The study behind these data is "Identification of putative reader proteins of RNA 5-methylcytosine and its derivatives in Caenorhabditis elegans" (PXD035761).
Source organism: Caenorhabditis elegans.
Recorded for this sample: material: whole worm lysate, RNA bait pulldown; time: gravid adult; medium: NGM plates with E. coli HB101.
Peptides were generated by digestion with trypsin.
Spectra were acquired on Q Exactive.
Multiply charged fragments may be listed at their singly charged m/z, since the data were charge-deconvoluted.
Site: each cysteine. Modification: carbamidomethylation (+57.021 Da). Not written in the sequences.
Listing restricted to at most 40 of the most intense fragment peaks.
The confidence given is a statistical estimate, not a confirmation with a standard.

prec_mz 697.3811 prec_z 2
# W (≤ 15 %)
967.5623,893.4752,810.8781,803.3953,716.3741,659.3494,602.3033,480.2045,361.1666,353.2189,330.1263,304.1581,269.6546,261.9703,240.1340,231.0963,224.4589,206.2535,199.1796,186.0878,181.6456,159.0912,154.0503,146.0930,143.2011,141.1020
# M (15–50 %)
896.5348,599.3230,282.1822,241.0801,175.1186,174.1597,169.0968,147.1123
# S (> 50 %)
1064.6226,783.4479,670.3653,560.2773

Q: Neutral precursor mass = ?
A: The m/z less the proton mass (1.00728), all multiplied by 2, is 1392.748 Da.

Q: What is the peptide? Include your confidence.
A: EEAPAIIASSHIR - fairly high

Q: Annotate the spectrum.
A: 175.1186 (y1), 599.3230 (y5), 670.3653 (y6), 783.4479 (y7), 896.5348 (y8), 967.5623 (y9), 1064.6226 (y10), 330.1263 (b3), 241.0801 (b2-H2O), 480.2045 (b5-H2O), 231.0963 (a2), 141.1020 (int(AP-CO)), 169.0968 (int(AP)), 240.1340 (int(APA)), 282.1822 (int(PAI)), 353.2189 (int(APAI))

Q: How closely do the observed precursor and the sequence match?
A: The mass error is +8.3 ppm, as the calculated m/z is 697.3753.

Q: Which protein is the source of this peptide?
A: Acetyl-CoA carboxylase (pod-2, H2L0M0), residues 432 to 444.

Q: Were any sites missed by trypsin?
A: No, none.

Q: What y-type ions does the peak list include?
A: y1, y5, y6, y7, y8, y9 and y10.